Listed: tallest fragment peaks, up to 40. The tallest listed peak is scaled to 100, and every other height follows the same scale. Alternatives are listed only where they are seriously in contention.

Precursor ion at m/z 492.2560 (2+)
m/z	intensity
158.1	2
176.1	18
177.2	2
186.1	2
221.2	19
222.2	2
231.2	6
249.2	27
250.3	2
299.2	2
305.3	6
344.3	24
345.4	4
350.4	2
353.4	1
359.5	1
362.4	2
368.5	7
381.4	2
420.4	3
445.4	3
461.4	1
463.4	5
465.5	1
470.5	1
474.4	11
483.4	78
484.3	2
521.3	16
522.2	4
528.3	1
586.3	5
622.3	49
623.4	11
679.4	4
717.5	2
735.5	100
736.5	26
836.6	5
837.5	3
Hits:
#1 FTITTDTGK (99%)
Calculated monoisotopic mass: 982.4971 Da | Mass error: +0.3 ppm | Share of listed intensity explained: 86% | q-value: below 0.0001 | Residues the ladder does not order: T7-G8
Matched peaks:
158.1	2	?
176.1	18	?
177.2	2	?
186.1	2	?
221.2	19	a2
222.2	2	?
231.2	6	b2-H2O
249.2	27	b2
250.3	2	?
299.2	2	?
305.3	6	y3
344.3	24	b3-H2O
345.4	4	?
350.4	2	?
353.4	1	?
359.5	1	?
362.4	2	?
368.5	7	y7 2+
381.4	2	?
420.4	3	y4
445.4	3	b4-H2O
461.4	1	?
463.4	5	b4
465.5	1	?
470.5	1	?
474.4	11	?
483.4	78	precursor-H2O 2+
484.3	2	?
521.3	16	y5
522.2	4	y5 13C
528.3	1	?
586.3	5	?
622.3	49	y6
623.4	11	y6 13C
679.4	4	b6
717.5	2	y7-H2O
735.5	100	y7
736.5	26	y7 13C
836.6	5	y8
837.5	3	b8

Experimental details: The study's record names Bathymodiolus thermophilus and Bathymodiolus azoricus. Experimental condition: material: gill tissue. Proteins were digested with trypsin. MS2 resolution: low (0.5 m/z tolerance).